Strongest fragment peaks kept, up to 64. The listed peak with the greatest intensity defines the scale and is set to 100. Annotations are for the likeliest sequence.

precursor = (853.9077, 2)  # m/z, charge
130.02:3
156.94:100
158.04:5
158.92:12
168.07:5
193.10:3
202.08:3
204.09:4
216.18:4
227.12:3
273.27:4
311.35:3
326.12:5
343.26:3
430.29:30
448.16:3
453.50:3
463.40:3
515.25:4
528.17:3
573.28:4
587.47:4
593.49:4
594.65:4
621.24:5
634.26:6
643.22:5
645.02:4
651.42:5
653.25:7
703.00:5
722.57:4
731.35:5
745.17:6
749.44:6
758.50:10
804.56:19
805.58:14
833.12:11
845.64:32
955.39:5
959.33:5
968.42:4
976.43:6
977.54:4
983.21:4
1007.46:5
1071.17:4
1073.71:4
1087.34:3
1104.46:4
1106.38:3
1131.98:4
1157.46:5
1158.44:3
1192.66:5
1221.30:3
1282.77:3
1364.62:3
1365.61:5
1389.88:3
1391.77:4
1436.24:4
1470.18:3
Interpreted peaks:
156.94: y1-H2O
326.12: y3-NH3
343.26: y3
515.25: y5
731.35: y7
959.33: b10-NH3
976.43: b10
977.54: b10 iso1
1192.66: b12
1364.62: b14
Interpretation: RAGSFTGPSDSETAPAR
Conf.: high
Mods: none
Monoisotopic mass: 1705.8020 Da
Bonds covered: 3 of 16
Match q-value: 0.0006
Species: Mus musculus
Precursor neutral mass: 1705.801 Da
Order taken from the database: R1-D10, S11-E12, T13-A14, P15-R17

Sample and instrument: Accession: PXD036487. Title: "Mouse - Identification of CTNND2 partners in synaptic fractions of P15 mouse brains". Organism of origin: Mus musculus. Experimental condition: strain: Swiss; material: brain synaptic membrane fraction; time: postnatal day 15. enzyme=trypsin. Precursors were fragmented using HCD; instrument: Orbitrap Fusion. Fragment m/z values are accurate only to about 0.5.